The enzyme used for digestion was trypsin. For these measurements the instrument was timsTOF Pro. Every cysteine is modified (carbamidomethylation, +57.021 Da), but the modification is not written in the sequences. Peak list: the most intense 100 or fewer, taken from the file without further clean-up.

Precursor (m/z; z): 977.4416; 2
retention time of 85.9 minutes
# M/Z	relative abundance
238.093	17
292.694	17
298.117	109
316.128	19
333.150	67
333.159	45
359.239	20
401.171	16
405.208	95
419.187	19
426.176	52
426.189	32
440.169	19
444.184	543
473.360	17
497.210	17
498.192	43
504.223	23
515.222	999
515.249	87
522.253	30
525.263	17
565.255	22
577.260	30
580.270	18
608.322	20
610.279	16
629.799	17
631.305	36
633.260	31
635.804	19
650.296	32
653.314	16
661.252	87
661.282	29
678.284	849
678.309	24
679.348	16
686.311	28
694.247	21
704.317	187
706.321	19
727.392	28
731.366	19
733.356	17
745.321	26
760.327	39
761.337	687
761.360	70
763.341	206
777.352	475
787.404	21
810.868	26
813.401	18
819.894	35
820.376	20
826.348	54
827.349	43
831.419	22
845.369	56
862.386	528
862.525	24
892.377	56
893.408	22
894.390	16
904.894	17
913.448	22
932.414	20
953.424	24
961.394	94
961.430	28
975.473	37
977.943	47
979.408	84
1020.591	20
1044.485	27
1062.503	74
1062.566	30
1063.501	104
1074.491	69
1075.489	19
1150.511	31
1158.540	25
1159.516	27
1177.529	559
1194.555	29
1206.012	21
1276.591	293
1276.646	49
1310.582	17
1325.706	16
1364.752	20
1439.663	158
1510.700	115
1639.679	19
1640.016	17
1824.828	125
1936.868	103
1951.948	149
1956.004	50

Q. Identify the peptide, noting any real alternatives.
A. [Acetyl]-SWQAYVDSLTGPDSSGNK (99%)

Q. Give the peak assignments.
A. b2-H2O 298.117, b2 316.128, y4 405.208, b3-H2O 426.176, b3 444.184, b4-H2O 497.210, b4-NH3 498.192, b4 515.222, y12-H2O^2+ 580.270, y13-H2O^2+ 629.799, b5-NH3 661.252, b5 678.284, y7-H2O 686.311, y7 704.317, b6-NH3 760.327, y8 761.337, b6 777.352, y16-H2O^2+ 810.868, y9-NH3 845.369, y9 862.386, b7 892.377, b8-H2O 961.394, y10 975.473, b8 979.408, y11-H2O 1044.485, y11 1062.503, b9-H2O 1074.491, b9-H2O isotope 1075.489, y12-H2O 1159.516, y12 1177.529, y13 1276.591, y14 1439.663, y15 1510.700, y17 1824.828